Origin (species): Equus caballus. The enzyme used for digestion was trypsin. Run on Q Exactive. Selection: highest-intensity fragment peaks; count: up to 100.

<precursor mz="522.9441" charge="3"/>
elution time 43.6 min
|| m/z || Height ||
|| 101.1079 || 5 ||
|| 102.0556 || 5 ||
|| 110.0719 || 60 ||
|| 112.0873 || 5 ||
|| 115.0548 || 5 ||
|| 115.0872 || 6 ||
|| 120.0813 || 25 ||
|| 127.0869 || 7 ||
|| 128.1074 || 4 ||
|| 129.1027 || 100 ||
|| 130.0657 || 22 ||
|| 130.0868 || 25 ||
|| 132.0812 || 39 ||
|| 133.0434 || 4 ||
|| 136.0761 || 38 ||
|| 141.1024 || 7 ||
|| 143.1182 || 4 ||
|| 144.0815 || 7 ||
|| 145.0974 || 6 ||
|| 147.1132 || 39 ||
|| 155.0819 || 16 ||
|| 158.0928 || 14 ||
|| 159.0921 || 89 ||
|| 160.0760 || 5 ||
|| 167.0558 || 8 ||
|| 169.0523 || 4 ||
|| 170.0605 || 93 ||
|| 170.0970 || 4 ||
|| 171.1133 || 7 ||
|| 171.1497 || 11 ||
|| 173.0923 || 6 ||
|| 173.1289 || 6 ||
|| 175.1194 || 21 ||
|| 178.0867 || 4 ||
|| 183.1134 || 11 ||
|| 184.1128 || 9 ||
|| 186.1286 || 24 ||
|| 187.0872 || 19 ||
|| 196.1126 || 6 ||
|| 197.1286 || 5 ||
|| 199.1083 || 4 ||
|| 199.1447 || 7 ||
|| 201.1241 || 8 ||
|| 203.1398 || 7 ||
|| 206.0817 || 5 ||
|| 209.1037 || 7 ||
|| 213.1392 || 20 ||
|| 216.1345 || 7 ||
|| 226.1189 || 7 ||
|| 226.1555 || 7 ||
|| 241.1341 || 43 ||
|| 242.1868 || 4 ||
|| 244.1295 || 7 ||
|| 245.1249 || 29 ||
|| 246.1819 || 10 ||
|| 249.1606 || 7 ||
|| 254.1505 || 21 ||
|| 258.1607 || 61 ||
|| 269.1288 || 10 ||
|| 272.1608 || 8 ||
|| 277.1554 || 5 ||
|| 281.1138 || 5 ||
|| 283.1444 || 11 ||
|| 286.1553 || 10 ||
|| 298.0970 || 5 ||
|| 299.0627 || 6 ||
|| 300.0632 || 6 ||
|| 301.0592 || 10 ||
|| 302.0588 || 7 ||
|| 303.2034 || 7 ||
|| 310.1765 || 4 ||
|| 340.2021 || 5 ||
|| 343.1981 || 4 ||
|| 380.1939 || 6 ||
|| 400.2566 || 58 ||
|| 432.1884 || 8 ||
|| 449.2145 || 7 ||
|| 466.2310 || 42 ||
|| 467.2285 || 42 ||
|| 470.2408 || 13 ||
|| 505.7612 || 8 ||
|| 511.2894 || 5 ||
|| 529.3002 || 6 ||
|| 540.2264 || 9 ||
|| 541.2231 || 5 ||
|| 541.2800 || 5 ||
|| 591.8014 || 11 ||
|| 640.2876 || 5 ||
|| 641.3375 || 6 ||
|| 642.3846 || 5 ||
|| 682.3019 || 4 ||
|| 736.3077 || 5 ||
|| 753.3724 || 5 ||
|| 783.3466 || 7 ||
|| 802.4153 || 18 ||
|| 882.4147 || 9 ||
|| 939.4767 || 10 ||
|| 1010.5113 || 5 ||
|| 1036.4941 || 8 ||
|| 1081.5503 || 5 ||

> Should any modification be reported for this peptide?
Yes, it bears carbamidomethylation on C8.

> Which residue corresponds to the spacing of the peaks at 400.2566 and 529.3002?
Gap: 129.0436 | Match: glutamate (E) | Residue mass: 129.0426

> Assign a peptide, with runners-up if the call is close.
1. WVVTAAHC(cam)IEPGVK [99%]

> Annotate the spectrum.
147.1132 = y1 +K; 246.1819 = y2 +V; 303.2034 = y3 +G; 400.2566 = y4 +P; 529.3002 = y5 +E; 642.3846 = y6 +I; 802.4153 = y7 +C(cam); 939.4767 = y8 +H; 470.2408 = y8^2+; 1010.5113 = y9 +A; 505.7612 = y9^2+; 1081.5503 = y10 +A; 541.2800 = y10^2+; 591.8014 = y11^2+ +T; 641.3375 = y12^2+ +V; 286.1553 = b2 +WV; 129.1027 = y1-18; 130.0868 = y1-17; 511.2894 = y5-18; 258.1607 = a2; 226.1189 = int TAA-18; 244.1295 = int TAA; 254.1505 = int PGV; 272.1608 = int VTA; 343.1981 = int VTAA; 540.2264 = int HC(cam)IE; 101.1079 = K immonium; 102.0556 = E immonium; 110.0719 = H immonium; 133.0434 = C(cam) immonium; 159.0921 = W immonium

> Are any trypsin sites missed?
No site was missed.

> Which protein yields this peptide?
Coagulation factor IX (F9, F6RFT9), residues 257 to 270.

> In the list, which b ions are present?
b2.

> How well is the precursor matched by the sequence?
The calculated m/z is 522.9414, so the error is +5.1 ppm.